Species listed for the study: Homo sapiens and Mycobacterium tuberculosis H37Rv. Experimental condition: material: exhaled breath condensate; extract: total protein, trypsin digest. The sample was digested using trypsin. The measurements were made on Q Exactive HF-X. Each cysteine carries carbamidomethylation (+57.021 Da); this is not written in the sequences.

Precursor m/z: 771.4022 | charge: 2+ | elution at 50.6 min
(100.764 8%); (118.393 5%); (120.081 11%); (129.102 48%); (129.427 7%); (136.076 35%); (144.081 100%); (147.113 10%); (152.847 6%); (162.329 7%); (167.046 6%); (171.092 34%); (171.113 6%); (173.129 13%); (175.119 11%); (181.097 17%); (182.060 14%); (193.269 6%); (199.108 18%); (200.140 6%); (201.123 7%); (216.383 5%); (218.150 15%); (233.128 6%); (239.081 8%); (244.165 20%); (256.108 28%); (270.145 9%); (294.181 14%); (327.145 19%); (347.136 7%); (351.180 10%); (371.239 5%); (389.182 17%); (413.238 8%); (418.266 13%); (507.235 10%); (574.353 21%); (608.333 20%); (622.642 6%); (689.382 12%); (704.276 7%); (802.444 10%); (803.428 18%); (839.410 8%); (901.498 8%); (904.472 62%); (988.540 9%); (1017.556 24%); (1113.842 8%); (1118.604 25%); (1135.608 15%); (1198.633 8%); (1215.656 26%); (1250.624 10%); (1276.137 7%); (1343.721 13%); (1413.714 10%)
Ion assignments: 175.119 y1; 802.444 y7; 901.498 y8; 988.540 y9; 1135.608 y10; 1250.624 y11; 1413.714 y12; 371.239 y3-H2O; 1118.604 y10-NH3; 389.182 b3-H2O; 120.081 imm F; 136.076 imm Y
Potential peptides:
#1 KYDFSVIDNALTR - 99%
Modifications: none; Error: +0.8 ppm; Share of listed intensity explained: 19%; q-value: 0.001; Source protein: Secreted protein (Rv1006, O05592); Location: 113-125; Organism: Mycobacterium tuberculosis; Measured neutral mass: 1540.790 Da; Order not shown by the fragments: I7-T12